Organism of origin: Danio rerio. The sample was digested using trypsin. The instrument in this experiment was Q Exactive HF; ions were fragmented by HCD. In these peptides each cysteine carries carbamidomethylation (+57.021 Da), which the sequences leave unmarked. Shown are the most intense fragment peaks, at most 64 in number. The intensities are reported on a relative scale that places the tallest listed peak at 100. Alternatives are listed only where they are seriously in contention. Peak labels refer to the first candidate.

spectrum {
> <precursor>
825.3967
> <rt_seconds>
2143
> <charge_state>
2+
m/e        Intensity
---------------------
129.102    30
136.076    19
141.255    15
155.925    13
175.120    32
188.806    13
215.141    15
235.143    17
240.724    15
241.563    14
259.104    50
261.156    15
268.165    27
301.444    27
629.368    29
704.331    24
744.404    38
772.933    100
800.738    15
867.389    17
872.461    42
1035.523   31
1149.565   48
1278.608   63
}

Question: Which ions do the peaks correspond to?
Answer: y1 +R = 175.120, y5 = 629.368, y6 +D = 744.404, y7 +Q = 872.461, y8 +Y = 1035.523, y9 +N = 1149.565, y10 +E = 1278.608, b3 +SGN = 259.104, Imm-Y = 136.076

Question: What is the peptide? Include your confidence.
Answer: SGNIENYQDINQVR
Match confidence: confident

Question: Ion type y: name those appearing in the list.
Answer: y1, y5, y6, y7, y8, y9 and y10.

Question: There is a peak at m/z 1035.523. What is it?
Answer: The peak at m/z 1035.523 is assigned to y8, which represents the last 8 residues (YQDINQVR), charge 1+.

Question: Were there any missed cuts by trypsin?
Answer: No.